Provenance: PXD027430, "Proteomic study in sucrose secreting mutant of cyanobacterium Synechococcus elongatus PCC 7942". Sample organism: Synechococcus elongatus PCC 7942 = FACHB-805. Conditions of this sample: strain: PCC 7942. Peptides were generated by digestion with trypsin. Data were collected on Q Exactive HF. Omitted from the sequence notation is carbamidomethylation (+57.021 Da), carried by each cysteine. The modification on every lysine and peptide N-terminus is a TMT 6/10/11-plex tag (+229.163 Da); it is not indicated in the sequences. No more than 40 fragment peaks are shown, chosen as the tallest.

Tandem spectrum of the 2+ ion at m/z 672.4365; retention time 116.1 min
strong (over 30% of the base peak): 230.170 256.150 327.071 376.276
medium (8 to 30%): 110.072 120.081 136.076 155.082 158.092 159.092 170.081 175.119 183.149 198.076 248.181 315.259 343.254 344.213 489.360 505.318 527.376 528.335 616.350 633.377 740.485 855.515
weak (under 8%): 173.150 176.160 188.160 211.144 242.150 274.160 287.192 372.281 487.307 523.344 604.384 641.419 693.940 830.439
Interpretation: GIQLVDLK
Confidence in the match: high
PTMs: only the fixed ones
Chemical formula: C56[13C]8H112N12[15N]2O16
Monoisotopic mass: 1342.8590 Da
Cleavages seen: 6 of 7
Measured neutral mass: 1342.858 Da
Order not fixed by the main ion series: I2-Q3
Fragment matches:
376.28	y1 +K
489.36	y2 +L
604.38	y3 +D
287.19	b1 +G
528.34	b3 +IQ
641.42	b4 +L
740.49	b5 +V
855.52	b6 +D
372.28	a2
230.17	tag ion